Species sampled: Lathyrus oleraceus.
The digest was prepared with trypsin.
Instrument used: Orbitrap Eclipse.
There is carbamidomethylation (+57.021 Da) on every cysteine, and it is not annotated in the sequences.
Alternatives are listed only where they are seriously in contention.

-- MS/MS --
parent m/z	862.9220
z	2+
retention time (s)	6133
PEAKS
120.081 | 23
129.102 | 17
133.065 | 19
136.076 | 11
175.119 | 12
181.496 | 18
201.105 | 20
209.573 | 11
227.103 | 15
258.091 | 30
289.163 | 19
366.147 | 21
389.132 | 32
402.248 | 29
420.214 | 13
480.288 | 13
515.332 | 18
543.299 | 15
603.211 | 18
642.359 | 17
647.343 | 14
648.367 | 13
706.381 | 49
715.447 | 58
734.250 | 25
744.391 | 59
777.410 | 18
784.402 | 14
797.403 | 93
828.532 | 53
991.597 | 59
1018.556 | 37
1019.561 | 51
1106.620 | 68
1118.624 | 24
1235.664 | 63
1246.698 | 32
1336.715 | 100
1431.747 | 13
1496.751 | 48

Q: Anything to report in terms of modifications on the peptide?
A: None to report.

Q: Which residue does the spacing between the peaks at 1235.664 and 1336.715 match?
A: The gap equals 101.051 and corresponds to threonine (T), which has a residue mass of 101.048.

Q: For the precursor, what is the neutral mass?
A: The calculation (m/z − 1.00728) × 2 returns 1723.829 Da.

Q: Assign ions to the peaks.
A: 175.119 y1+ +R, 289.163 y2+ +N, 402.248 y3+ +L, 515.332 y4+ +I, 715.447 y6+ +SL, 828.532 y7+ +L, 991.597 y8+ +Y, 1106.620 y9+ +D, 1235.664 y10+ +E, 1336.715 y11+ +T, 1496.751 y12+ +C, 797.403 y13++ +P, 389.132 b3+ +MPC, 734.250 b6+ +TED, 201.105 a2+, 258.091 PC internal, 603.211 PCTED internal, 136.076 imm(Y)

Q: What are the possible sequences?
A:
* MPCTEDYLSLILNR - firm, 99%

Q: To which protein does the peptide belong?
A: Albumin (ALB, P02769, Bos taurus), residues 469 to 482.